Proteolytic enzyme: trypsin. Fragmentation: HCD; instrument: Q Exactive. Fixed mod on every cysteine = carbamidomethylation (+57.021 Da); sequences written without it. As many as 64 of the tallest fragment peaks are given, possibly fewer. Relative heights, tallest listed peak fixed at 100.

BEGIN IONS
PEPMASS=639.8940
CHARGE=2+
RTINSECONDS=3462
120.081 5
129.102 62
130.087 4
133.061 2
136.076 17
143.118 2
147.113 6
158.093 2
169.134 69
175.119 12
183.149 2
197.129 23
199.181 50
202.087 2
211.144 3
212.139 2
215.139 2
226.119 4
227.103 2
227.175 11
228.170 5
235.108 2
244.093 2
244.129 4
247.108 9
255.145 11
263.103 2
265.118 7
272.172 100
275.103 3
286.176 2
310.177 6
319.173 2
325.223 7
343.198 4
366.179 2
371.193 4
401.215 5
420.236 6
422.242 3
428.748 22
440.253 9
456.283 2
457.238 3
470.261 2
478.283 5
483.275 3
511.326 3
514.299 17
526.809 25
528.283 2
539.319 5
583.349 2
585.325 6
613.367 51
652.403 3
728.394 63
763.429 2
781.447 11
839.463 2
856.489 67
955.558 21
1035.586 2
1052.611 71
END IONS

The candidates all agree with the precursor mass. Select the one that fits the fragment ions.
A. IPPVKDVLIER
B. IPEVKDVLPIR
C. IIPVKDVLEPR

C, that is, IIPVKDVLEPR.

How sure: 99%
Fragment annotation:
m/z 175.12: y1
m/z 272.17: y2
m/z 401.22: y3
m/z 514.30: y4
m/z 613.37: y5
m/z 728.39: y6
m/z 856.49: y7
m/z 428.75: y7++
m/z 955.56: y8
m/z 478.28: y8++
m/z 1052.61: y9
m/z 526.81: y9++
m/z 583.35: y10++
m/z 227.18: b2
m/z 158.09: y1-NH3
m/z 255.15: y2-NH3
m/z 839.46: y7-NH3
m/z 420.24: y7-NH3++
m/z 1035.59: y9-NH3
m/z 199.18: a2
m/z 169.13: int. PV-CO
m/z 183.15: int. IP-CO
m/z 197.13: int. PV
m/z 211.14: int. IP
m/z 227.10: int. EP
m/z 228.17: int. VK
m/z 244.13: int. KD
m/z 325.22: int. PVK
m/z 343.20: int. VKD
m/z 440.25: int. PVKD
m/z 456.28: int. KDVL
m/z 539.32: int. PVKDV
m/z 652.40: int. PVKDVL